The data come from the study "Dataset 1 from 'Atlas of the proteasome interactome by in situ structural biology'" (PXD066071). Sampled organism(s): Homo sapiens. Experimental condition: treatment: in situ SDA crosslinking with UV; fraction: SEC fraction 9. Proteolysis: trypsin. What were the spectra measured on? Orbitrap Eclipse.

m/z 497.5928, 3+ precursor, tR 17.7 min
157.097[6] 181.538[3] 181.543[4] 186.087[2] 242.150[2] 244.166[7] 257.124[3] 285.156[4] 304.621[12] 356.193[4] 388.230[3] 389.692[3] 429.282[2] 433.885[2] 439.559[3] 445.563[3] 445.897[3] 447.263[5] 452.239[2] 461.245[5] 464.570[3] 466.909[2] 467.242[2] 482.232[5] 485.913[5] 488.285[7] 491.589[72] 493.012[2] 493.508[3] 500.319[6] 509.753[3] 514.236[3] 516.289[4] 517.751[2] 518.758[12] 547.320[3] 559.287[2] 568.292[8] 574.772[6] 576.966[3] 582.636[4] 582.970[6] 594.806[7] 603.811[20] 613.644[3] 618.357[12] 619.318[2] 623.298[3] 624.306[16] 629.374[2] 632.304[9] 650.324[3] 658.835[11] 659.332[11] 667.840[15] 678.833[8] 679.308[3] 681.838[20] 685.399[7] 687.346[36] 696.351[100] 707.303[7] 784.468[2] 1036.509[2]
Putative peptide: VGQAVDVVGQAGKPK + a calcium ion in place of two protons (+37.947 Da) (site open) [90%]
Species: Homo sapiens | Measured neutral mass: 1489.757 Da
Peaks accounted for:
  244.166 y2
  429.282 y4
  500.319 y5
  685.399 y7
  784.468 y8
  1036.509 y10
  518.758 y10^2
  568.292 y11^2
  603.811 y12^2
  667.840 y13^2
  445.563 y13^3
  696.351 y14^2
  464.570 y14^3
  157.097 b2
  285.156 b3
  356.193 b4
  707.303 b7
  624.306 b13^2
  242.150 y5-NH3^2
  509.753 y10-H2O^2
  559.287 y11-H2O^2
  594.806 y12-H2O^2
  658.835 y13-H2O^2
  659.332 y13-NH3^2
  687.346 y14-H2O^2
  679.308 a7
  491.589 prec-H2O^3
  186.087 internal GQ
  257.124 internal GQA
  445.897 y13^3 iso1